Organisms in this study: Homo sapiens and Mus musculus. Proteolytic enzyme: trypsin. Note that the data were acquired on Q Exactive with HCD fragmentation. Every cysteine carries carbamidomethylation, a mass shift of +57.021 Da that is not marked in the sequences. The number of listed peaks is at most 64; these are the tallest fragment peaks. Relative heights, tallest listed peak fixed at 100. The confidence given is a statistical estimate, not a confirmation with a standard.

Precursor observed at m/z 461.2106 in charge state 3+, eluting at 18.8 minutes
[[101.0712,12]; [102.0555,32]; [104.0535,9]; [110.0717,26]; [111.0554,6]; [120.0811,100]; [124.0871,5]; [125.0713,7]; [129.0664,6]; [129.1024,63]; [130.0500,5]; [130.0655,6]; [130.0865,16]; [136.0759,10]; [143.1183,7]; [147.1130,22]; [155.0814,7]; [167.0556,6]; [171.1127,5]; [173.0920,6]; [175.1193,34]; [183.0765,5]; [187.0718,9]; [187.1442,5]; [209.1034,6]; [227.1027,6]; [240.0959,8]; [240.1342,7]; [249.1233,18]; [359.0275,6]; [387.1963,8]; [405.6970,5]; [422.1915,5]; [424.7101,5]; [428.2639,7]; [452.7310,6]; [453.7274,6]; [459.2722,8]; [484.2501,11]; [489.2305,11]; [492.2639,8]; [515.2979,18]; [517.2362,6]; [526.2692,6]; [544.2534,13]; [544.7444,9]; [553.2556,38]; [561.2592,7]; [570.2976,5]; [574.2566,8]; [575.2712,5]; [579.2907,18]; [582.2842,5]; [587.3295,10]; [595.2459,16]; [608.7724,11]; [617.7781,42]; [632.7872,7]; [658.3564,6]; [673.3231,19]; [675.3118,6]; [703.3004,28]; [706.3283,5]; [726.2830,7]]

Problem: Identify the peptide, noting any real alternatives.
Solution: FEQERMEQER
Confidence: very strong, 99%

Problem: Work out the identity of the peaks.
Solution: 175.1193 is y1 +R, 561.2592 is y4 +EQE, 424.7101 is y6²⁺ +RM, 489.2305 is y7²⁺ +E, 553.2556 is y8²⁺ +Q, 617.7781 is y9²⁺ +E, 544.2534 is y8-H2O²⁺, 544.7444 is y8-NH3²⁺, 608.7724 is y9-H2O²⁺, 595.2459 is b9-H2O²⁺, 249.1233 is a2, 101.0712 is imm. Q, 102.0555 is imm. E, 104.0535 is imm. M, 120.0811 is imm. F

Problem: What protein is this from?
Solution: Drebrin (DBN1, Q16643, Homo sapiens), residues 206 to 215 (shared; other genes: 1).